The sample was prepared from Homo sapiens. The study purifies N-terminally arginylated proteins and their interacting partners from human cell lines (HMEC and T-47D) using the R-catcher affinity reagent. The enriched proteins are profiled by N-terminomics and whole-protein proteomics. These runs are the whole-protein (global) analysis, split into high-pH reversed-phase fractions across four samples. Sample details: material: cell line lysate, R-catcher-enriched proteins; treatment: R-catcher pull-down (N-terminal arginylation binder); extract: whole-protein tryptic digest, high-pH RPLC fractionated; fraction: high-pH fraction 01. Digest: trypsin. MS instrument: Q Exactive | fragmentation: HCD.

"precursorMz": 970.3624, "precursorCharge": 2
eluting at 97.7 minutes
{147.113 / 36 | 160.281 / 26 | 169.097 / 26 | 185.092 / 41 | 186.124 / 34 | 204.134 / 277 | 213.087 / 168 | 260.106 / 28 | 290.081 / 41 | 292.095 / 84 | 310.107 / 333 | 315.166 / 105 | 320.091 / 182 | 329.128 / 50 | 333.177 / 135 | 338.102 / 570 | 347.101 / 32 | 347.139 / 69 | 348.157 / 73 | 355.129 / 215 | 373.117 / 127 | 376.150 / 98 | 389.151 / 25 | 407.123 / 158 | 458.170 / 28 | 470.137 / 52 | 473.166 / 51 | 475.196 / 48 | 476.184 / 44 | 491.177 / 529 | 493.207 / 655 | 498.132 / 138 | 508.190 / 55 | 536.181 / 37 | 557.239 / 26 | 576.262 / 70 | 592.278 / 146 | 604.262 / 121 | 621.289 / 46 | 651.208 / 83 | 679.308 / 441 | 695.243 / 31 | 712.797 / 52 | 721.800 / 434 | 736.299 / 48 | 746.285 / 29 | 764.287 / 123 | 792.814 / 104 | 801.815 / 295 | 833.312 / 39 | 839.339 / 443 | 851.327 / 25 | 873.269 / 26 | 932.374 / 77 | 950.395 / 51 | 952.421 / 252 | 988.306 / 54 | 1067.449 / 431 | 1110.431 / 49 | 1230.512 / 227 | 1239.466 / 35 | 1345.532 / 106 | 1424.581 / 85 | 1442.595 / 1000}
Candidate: C(+47.98)SVC(+57.02)PDYDLC(+57.02)SVC(+57.02)EGK - 85%
PTMs: trioxidation on C1, carbamidomethylation on C4, carbamidomethylation on C10 and carbamidomethylation on C13 | Chemical formula: C75H118N20O32S4 | Monoisotopic mass: 1938.7104 Da | Precursor mass error: -0.1 ppm | Bond coverage: 13 of 15 | From protein: Sequestosome-1 (SQSTM1, Q13501) | Position in protein: 142-157 | Order not shown by the fragments: C1-V3
Peak identities: y1+ at 147.11; internal-PD-CO at 185.09; y2-H2O+ at 186.12; y2+ at 204.13; internal-PD at 213.09; internal-VC(+57.02) at 260.11; internal-C(+57.02)E at 290.08; a3+ at 310.11; y3-H2O+ at 315.17; b3-H2O+ at 320.09; internal-SVC(+57.02)-H2O at 329.13; y3+ at 333.18; b3+ at 338.10; internal-C(+57.02)EG at 347.10; internal-SVC(+57.02) at 347.14; internal-C(+57.02)PD at 373.12; internal-PDY at 376.15; internal-DLC(+57.02) at 389.15; a4+ at 470.14; y4-H2O+ at 475.20; y4-NH3+ at 476.18; internal-PDYD at 491.18; y4+ at 493.21; b4+ at 498.13; internal-C(+57.02)PDY at 536.18; y5+ at 592.28; internal-PDYDL at 604.26; y6+ at 679.31; y12-H2O++ at 712.80; y12++ at 721.80; internal-PDYDLC(+57.02) at 764.29; y13-H2O++ at 792.81; y13++ at 801.82; y7+ at 839.34; b7+ at 873.27; y8+ at 952.42; b8+ at 988.31; y9+ at 1067.45; y10+ at 1230.51; y11+ at 1345.53; y12-H2O+ at 1424.58; y12+ at 1442.60